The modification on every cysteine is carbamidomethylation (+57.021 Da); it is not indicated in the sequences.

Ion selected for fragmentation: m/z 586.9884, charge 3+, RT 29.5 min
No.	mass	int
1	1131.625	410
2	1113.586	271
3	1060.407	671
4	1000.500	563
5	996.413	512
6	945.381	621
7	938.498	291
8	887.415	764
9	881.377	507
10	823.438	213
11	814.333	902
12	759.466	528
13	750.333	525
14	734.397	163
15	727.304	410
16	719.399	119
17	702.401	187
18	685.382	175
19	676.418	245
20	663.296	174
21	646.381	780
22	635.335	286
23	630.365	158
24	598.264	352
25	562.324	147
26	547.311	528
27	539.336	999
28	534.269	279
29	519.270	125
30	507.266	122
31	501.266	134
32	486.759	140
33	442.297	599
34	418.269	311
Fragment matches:
  646.381 y(6)+
  887.415 b(8)+
  1000.500 b(9)+
  547.311 y(5)+
  759.466 y(7)+
  1131.625 y(11)+
  418.269 y(4)+
  1113.586 b(10)+
  823.438 y(15)++
  630.365 y(12)++
Sequences that fit:
1) LEEQKGSDILVEAISK (99%)
Modified residues: none | Theoretical neutral mass: 1757.9411 Da | Precursor error: +1.3 ppm | Explained intensity: 34% | Cleavages seen: 8 of 15 | Precursor neutral mass: 1757.943 Da | Order not shown by the fragments: E2-Q4, G6-D8, A13-K16

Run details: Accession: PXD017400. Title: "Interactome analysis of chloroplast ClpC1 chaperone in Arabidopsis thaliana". The origin of the sample is Arabidopsis thaliana. Recorded for this sample: material: rosette leaf, StrepTactin affinity eluate. Enzyme used for proteolysis: trypsin. The mass spectrometer was Q Exactive.